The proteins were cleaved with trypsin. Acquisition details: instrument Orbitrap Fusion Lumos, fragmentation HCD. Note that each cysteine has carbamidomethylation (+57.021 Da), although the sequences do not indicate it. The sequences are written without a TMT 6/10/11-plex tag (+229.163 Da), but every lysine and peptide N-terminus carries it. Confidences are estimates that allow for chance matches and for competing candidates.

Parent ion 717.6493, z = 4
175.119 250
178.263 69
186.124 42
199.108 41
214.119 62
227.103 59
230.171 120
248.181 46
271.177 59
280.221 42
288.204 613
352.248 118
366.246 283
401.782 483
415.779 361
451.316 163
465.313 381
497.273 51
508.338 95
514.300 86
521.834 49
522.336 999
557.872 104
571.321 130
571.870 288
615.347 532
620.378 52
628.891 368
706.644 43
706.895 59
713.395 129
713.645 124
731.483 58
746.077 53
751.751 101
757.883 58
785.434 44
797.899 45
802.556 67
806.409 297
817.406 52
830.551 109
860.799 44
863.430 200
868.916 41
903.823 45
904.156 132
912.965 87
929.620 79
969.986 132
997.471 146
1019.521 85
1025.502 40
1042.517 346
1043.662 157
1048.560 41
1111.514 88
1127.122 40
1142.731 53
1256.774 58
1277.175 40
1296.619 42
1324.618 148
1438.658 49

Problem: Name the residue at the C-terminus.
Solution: R, arginine.

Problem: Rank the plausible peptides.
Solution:
1) KGSVVNVNPTNTRPQSDTPEIR (secure)

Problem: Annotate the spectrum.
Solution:
175.119 → y1
186.124 → int. VN-CO
199.108 → int. PT
214.119 → int. VN
227.103 → int. PE
230.171 → intact tag
271.177 → y2-NH3
288.204 → y2
366.246 → b3(2+)
415.779 → b4(2+)
465.313 → b5(2+)
497.273 → y4-NH3
514.300 → y4
522.336 → b6(2+)
571.870 → b7(2+)
615.347 → y5
620.378 → b8-NH3(2+)
628.891 → b8(2+)
731.483 → b3
751.751 → b17(3+)
757.883 → y13(2+)
785.434 → b18(3+)
797.899 → y14-NH3(2+)
802.556 → a4
806.409 → y14(2+)
817.406 → y7
830.551 → b4
860.799 → b20(3+)
863.430 → y15(2+)
912.965 → y16(2+)
929.620 → b5
969.986 → y17(2+)
1019.521 → y18(2+)
1042.517 → y9
1043.662 → b6
1127.122 → b17(2+)
1142.731 → b7
1256.774 → b8